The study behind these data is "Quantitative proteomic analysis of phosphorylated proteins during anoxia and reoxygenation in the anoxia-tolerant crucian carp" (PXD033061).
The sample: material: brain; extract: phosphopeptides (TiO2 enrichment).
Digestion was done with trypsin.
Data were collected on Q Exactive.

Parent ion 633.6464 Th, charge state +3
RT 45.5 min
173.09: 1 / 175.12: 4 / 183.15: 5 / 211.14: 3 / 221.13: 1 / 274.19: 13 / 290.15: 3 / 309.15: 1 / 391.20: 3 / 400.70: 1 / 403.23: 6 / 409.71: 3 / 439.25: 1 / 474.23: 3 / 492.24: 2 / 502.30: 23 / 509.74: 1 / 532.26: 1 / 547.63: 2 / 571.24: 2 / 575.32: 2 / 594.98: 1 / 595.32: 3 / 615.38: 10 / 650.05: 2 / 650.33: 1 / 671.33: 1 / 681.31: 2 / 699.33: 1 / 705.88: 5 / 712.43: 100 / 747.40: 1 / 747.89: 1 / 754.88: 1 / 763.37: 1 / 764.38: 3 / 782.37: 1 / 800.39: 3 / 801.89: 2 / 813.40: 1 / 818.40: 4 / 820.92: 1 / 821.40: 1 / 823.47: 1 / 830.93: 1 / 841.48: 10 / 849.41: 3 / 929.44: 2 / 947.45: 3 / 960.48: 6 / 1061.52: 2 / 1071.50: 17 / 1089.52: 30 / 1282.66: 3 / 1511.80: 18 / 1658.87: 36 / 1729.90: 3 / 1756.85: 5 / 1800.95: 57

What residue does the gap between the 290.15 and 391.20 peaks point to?
For a gap of 101.05, the match is threonine (T), with residue mass 101.05.

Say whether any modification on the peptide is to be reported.
Yes, as follows: phosphorylation on S8.

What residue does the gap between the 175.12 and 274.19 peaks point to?
Spacing 99.07 -> valine (V), residue mass 99.07.

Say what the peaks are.
175.12 [y1+ +R]; 274.19 [y2+ +V]; 403.23 [y3+ +E]; 502.30 [y4+ +V]; 615.38 [y5+ +I]; 712.43 [y6+ +P]; 841.48 [y7+ +E]; 754.88 [y12++]; 1756.85 [y14+ +FT]; 290.15 [b3+ +AAF]; 391.20 [b4+ +T]; 823.47 [y7-H2O+]; 1282.66 [y11-H3PO4+]; 705.88 [y12-H3PO4++]; 1511.80 [y13-H3PO4+]; 1658.87 [y14-H3PO4+]; 1729.90 [y15-H3PO4+]; 960.48 [b9-H3PO4+]; 1089.52 [b10-H3PO4+]; 650.33 [b12-H3PO4++]; 764.38 [b14-H3PO4++]; 183.15 [int. PI-CO]; 211.14 [int. PI]; 439.25 [int. EPIV]; 492.24 [int. FTKD]

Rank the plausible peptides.
AAFTKDES[+79.9663]KEPIVEVR
Estimated confidence: firm